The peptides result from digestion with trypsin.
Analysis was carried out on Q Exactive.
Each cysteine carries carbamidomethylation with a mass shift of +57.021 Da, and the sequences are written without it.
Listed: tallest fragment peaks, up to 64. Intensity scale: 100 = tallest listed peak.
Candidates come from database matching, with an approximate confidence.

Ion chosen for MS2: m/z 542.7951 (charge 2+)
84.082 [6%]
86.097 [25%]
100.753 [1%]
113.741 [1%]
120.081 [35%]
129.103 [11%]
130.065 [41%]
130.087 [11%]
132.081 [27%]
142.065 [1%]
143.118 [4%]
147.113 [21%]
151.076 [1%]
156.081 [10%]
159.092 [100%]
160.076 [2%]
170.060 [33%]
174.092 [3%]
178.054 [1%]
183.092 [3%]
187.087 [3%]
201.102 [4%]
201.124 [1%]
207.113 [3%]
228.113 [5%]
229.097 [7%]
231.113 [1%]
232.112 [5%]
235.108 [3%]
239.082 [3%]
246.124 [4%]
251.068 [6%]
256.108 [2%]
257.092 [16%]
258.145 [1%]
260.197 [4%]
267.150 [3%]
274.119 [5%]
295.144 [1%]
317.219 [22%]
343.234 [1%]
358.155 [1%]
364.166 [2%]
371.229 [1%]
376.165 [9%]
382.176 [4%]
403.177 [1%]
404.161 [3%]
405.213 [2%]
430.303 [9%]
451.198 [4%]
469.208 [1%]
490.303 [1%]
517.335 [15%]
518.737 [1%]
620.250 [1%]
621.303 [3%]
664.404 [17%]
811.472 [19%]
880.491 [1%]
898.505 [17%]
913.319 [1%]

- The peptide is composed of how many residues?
  The peptide has 9 residues.

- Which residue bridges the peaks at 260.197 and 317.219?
  Gap 57.022: glycine (G), residue mass 57.021.

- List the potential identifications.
  1. WSFFSIGIK, near certain, 99%

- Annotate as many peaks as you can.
  84.082: imm(K-NH3) | 86.097: imm(L/I) | 120.081: imm(F) | 129.103: y1-H2O | 130.087: y1-NH3 | 147.113: y1 | 159.092: imm(W) | 201.124: int SI | 207.113: int SF-CO | 235.108: int SF | 246.124: a2 | 256.108: b2-H2O | 258.145: int SIG | 260.197: y2 | 267.150: int FF-CO | 274.119: b2 | 295.144: int FF | 317.219: y3 | 364.166: int SFF-H2O | 371.229: int SIGI | 382.176: int SFF | 403.177: b3-H2O | 405.213: int FSIG | 430.303: y4 | 469.208: int SFFS | 517.335: y5 | 664.404: y6 | 811.472: y7 | 880.491: y8-H2O | 898.505: y8

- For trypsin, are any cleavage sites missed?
  No site was missed.

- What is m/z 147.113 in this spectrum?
  That's y1 at m/z 147.113, in other words the last residue (K), charge 1+.